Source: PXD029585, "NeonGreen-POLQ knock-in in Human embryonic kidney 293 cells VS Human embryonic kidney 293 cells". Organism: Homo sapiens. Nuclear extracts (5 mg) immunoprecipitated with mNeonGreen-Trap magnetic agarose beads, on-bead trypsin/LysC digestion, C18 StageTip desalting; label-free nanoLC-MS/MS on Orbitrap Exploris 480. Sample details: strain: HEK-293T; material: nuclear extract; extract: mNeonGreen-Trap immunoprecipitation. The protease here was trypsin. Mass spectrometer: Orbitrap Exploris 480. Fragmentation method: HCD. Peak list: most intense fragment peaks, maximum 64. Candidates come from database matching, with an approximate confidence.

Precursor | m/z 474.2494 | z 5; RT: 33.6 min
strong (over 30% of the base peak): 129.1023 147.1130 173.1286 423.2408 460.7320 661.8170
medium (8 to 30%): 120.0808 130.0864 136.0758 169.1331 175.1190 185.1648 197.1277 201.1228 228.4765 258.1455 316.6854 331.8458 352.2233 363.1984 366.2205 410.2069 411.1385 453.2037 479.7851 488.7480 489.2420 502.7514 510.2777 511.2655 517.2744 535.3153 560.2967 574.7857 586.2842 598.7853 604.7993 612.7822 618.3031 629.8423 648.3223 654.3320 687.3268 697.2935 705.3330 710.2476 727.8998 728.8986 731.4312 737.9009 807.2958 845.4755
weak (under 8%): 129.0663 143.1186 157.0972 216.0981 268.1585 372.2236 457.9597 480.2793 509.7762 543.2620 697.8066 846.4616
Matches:
#1 LHRGAPVNISSSDLTGRQDTSR [99%]
PTMs: none
Formula: C96H163N35O35
Theoretical neutral mass: 2366.2051 Da
Cleavages seen: 14 of 21
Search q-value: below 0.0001
Source protein: Casein kinase I isoform delta (CSNK1D, P48730)
Position in protein: 373-394
Organism: Homo sapiens
Neutral mass: 2366.211 Da
Residues the ladder does not order: L1-R3, G4-A5, G16-D19, T20-S21
Marked peaks:
| m/z | ion |
|---|---|
| 175.1190 | y1 |
| 363.1984 | y3 |
| 410.2069 | y7++ |
| 460.7320 | y8++ |
| 517.2744 | y9++ |
| 574.7857 | y10++ |
| 618.3031 | y11++ |
| 661.8170 | y12++ |
| 705.3330 | y13++ |
| 654.3320 | y19+++ |
| 535.3153 | b5 |
| 268.1585 | b5++ |
| 316.6854 | b6++ |
| 731.4312 | b7 |
| 366.2205 | b7++ |
| 845.4755 | b8 |
| 423.2408 | b8++ |
| 479.7851 | b9++ |